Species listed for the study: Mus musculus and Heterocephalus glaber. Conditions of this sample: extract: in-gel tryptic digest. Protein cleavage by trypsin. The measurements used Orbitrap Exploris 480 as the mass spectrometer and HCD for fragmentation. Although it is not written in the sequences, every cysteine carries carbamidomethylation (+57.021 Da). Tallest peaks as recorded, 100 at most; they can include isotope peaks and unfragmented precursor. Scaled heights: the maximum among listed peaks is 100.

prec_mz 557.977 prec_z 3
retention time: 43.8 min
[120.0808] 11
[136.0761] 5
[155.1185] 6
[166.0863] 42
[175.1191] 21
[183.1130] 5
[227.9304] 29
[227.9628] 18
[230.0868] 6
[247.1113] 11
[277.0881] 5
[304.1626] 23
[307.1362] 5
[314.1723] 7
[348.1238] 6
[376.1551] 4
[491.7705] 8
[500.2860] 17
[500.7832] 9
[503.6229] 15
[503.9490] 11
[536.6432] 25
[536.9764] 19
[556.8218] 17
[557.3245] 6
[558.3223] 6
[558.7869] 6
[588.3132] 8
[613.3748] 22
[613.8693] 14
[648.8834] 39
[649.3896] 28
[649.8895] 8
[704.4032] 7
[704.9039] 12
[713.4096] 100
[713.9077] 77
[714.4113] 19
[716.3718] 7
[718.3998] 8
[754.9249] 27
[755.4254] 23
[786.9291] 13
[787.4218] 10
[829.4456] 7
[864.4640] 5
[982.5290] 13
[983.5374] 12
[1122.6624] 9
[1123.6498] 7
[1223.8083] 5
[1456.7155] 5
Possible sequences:
1) VM[+15.9949]EALLPLRSLEER (confidence 99%)
PTMs: oxidation on M2; Theoretical neutral mass: 1670.9025 Da; Neutral mass: 1670.909 Da
Labelled peaks:
* 713.41 = y12++
* 713.91 = y12++ M+1
* 648.88 = y11++
* 649.39 = y11++ M+1
* 754.92 = y13-CH4SO++
* 536.64 = precursor-CH4SO+++
* 755.43 = y13-CH4SO++ M+1
* 304.16 = y2
* 613.37 = y10++
* 175.12 = y1
* 714.41 = y12++ M+2
* 536.98 = precursor-CH4SO+++ M+1
* 500.29 = y8++
* 786.93 = y13++
* 982.53 = y8-NH3
* 983.54 = y8-NH3 M+1
* 704.90 = y12-NH3++
* 247.11 = b2
* 500.78 = y8++ M+1
* 491.77 = y8-NH3++
* 649.89 = y11++ M+2
* 704.40 = y12-H2O++
* 314.17 = int. EAL
* 348.12 = int. M[+15.9949]EA
* 277.09 = int. M[+15.9949]E
* 183.11 = b2-CH4SO
* 376.16 = b3